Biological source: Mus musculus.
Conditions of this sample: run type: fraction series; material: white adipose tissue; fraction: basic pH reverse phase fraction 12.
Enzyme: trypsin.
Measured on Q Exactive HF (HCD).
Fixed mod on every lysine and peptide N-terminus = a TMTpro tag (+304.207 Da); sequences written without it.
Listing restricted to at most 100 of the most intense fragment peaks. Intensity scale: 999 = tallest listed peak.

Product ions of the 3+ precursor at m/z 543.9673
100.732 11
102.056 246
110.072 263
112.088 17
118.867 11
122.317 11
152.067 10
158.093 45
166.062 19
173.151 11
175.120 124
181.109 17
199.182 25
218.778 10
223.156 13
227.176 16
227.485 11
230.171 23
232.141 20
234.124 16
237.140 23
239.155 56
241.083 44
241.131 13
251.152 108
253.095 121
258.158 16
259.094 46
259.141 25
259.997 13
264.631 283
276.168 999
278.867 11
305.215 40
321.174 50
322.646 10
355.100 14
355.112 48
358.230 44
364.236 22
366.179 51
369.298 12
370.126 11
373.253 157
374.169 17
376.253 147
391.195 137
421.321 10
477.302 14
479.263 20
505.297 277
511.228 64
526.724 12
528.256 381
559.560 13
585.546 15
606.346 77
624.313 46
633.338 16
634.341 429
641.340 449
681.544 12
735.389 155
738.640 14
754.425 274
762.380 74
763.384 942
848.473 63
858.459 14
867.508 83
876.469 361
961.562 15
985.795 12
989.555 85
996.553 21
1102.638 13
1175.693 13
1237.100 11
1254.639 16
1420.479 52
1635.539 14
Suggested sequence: AEEELLLHDTR [99%]
Elemental formula: C64[13C]7H117N17[15N]2O24 | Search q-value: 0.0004 | Observed mass: 1628.880 Da
Fragment ions:
mz,ion
175.12,y1 +R
276.17,y2 +T
391.20,y3 +D
528.26,y4 +H
264.63,y4^2+
641.34,y5 +L
321.17,y5^2+
754.43,y6 +L
867.51,y7 +L
996.55,y8 +E
1254.64,y10 +EE
376.25,b1 +A
505.30,b2 +E
634.34,b3 +E
763.38,b4 +E
876.47,b5 +L
989.56,b6 +L
1102.64,b7 +L
158.09,y1-NH3
258.16,y2-H2O
259.14,y2-NH3
374.17,y3-NH3
511.23,y4-NH3
624.31,y5-NH3
858.46,b5-H2O
477.30,a2
606.35,a3
735.39,a4
848.47,a5
961.56,a6
199.18,internal LL-CO
223.16,internal LH-CO
227.18,internal LL
241.08,internal EE-H2O
251.15,internal LH
253.10,internal HD
259.09,internal EE
364.24,internal LLH
366.18,internal LHD
479.26,internal LLHD
102.06,immonium E
110.07,immonium H
112.09,immonium R-NH3
305.22,tag ion